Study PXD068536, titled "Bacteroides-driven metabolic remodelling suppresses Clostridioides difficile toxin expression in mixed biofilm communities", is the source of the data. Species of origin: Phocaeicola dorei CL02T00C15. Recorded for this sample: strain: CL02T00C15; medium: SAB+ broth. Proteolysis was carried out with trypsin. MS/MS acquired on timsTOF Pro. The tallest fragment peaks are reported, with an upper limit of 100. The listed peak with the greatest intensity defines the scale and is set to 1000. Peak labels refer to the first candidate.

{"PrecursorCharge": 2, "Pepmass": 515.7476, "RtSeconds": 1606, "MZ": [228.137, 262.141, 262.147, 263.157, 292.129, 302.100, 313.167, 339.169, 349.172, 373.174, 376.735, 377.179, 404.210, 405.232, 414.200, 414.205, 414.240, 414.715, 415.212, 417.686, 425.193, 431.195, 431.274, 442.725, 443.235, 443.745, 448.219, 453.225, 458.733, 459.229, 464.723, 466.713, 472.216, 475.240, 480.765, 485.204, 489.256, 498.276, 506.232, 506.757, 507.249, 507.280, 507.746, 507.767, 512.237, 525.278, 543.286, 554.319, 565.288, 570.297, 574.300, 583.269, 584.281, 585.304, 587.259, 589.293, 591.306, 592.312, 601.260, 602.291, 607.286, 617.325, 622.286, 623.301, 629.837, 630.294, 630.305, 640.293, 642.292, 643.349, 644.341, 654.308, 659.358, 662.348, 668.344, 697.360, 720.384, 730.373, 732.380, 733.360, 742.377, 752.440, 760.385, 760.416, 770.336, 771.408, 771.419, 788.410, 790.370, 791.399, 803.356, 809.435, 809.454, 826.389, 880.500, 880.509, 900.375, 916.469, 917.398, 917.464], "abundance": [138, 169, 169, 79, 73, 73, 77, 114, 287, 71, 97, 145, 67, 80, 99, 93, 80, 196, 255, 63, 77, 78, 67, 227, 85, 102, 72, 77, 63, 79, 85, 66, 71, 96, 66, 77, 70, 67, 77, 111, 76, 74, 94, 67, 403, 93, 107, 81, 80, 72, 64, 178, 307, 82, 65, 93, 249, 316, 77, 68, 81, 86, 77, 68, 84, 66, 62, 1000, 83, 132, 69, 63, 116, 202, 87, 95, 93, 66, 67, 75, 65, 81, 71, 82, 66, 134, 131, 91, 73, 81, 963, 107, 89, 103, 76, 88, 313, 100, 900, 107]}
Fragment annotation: {"y2": 262.141, "y3": 349.172, "y4": 512.237, "y5": 583.269, "y6": 640.293, "y7": 803.356, "y8": 917.398, "b2": 228.137, "b4": 448.219, "y6-H2O": 622.286, "y8-NH3": 900.375, "b4-NH3": 431.195, "internal-YGA": 292.129}
Proposed peptide: INYGAYSDK
Confidence: confident, 99%
Modifications: none
Formula: C46H67N11O16
Calculated mass: 1029.4767 Da
Mass error: +3.8 ppm
Matched intensity: 35%
Precursor neutral mass: 1029.481 Da
Order taken from the database: D8-K9